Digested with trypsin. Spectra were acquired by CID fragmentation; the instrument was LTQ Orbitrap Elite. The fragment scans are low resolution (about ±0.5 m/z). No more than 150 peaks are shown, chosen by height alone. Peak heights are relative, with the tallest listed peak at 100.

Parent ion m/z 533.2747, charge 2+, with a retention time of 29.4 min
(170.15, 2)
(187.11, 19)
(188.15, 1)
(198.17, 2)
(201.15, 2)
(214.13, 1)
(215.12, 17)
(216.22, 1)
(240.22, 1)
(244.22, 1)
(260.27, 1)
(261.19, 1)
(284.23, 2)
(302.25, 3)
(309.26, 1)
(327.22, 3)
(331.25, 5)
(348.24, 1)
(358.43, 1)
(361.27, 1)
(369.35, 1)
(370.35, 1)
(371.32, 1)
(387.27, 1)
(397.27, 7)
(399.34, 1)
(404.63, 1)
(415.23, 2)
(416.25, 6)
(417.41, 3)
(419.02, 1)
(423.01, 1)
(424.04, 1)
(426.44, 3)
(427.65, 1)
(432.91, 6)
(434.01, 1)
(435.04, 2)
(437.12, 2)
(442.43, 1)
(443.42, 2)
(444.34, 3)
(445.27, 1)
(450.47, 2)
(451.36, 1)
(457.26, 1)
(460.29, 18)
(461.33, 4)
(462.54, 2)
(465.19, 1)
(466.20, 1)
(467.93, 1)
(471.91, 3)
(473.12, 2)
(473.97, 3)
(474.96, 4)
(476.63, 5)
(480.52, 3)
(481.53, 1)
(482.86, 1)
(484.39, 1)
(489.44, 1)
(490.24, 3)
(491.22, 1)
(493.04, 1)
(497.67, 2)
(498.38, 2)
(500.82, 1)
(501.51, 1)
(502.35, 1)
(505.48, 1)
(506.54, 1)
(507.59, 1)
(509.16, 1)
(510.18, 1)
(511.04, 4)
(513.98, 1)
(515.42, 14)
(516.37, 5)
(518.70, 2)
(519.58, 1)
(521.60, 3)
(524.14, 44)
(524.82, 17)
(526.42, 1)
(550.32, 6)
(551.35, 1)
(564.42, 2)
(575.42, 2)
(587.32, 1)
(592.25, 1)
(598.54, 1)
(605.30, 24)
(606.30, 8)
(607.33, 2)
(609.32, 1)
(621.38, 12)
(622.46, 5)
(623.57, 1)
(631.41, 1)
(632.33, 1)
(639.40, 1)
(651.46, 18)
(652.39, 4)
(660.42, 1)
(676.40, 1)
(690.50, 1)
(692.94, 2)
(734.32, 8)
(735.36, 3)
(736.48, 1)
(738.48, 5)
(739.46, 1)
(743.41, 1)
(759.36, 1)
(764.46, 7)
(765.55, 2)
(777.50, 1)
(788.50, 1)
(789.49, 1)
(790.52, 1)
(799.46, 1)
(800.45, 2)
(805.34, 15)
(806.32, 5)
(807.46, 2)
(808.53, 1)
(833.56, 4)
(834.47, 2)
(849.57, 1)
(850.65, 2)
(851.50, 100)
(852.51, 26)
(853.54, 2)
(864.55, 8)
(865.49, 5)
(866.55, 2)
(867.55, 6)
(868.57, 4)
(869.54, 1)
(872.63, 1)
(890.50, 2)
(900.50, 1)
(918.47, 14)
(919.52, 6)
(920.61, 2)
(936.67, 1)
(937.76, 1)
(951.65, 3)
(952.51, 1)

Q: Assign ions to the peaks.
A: y5 = 550.32, y6 = 651.46, y7 = 764.46, y8 = 851.50, b2 = 215.12, b3 = 302.25, b4 = 415.23, b9 = 919.52, y3-NH3 = 331.25, y8-H2O = 833.56, b4-H2O = 397.27, b5-H2O = 498.38, a2 = 187.11, p-H2O^2 = 524.14, y5 iso1 = 551.35, y6 iso1 = 652.39, y7 iso1 = 765.55, y8 iso1 = 852.51, b9 iso1 = 920.61

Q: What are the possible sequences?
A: TISLTDSNSK
Confidence: 99%

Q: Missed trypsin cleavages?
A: There are none.

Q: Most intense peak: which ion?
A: The m/z 851.50 peak is y8, meaning the last 8 residues (SLTDSNSK), charge 1+.

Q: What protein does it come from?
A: Calcium-binding adhesion protein (SAMEA1402399_00753, A0AB74Q8X4), residues 1947 to 1956 (shared; other genes: 6).